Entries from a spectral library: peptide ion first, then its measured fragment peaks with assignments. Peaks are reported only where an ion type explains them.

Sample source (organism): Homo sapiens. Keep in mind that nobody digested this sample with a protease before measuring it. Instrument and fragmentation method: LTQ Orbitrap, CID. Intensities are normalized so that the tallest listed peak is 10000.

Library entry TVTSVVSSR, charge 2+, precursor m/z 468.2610
735.400   10000 = y7
634.355   1147 = y6
547.319   746 = y5
488.272   1307 = b5
470.261   1055 = b5-H2O
459.257   8755 = prec-H2O^2
448.254   4907 = y4
368.203   611 = y7^2
349.183   1431 = y3
302.171   469 = b3
201.124   1847 = b2
173.128   1985 = a2
Posterior probability: 99%

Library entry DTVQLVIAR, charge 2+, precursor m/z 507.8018
840.483   1386 = b8
798.519   2050 = y7
769.446   3207 = b7
751.436   1016 = b7-H2O
699.452   8750 = y6
656.362   6460 = b6
638.350   1892 = b6-H2O
571.393   6077 = y5
557.293   4569 = b5
539.283   1368 = b5-H2O
498.795   4471 = prec-H2O^2
458.308   7845 = y4
444.209   1554 = b4
399.763   3319 = y7^2
359.240   10000 = y3
316.150   927 = b3
298.139   4179 = b3-H2O
246.156   3962 = y2
175.119   887 = y1
Posterior probability: 99%

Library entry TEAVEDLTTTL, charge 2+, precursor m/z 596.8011
1061.499   2924 = b10
1043.488   1293 = b10-H2O
960.452   2704 = b9
942.441   1790 = b9-H2O
891.472   450 = y8
859.404   6651 = b8
841.394   975 = b8-H2O
792.398   3130 = y7
758.357   10000 = b7
740.347   1000 = b7-H2O
663.356   4977 = y6
645.273   2774 = b6
587.795   8429 = prec-H2O^2
548.329   2495 = y5
530.246   4622 = b5
512.236   670 = b5-H2O
435.245   6671 = y4
417.233   1020 = y4-H2O
401.203   1790 = b4
334.197   2899 = y3
316.187   546 = y3-H2O
302.134   675 = b3
233.149   1688 = y2
231.097   462 = b2
203.103   617 = a2
Posterior probability: 99%

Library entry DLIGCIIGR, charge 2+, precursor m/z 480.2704
731.424   5493 = y7
728.400   1509 = b7
618.339   10000 = y6
615.317   987 = b6
502.232   841 = b5
471.762   2255 = prec-NH3^2
471.267   1349 = prec-H2O^2
458.306   1089 = y4
366.215   1488 = y7^2
345.224   982 = y3
342.202   3491 = b3
232.141   1263 = y2
229.118   3845 = b2
201.124   3066 = a2
Posterior probability: 99%

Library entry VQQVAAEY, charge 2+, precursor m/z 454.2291
726.378   10000 = b7
597.335   5759 = b6
552.265   1072 = y5
526.298   5660 = b5
445.227   890 = prec-H2O^2
382.160   4804 = y3
356.193   1759 = b3
311.123   3250 = y2
293.113   3393 = y2-H2O
182.081   3978 = y1
Posterior probability: 98%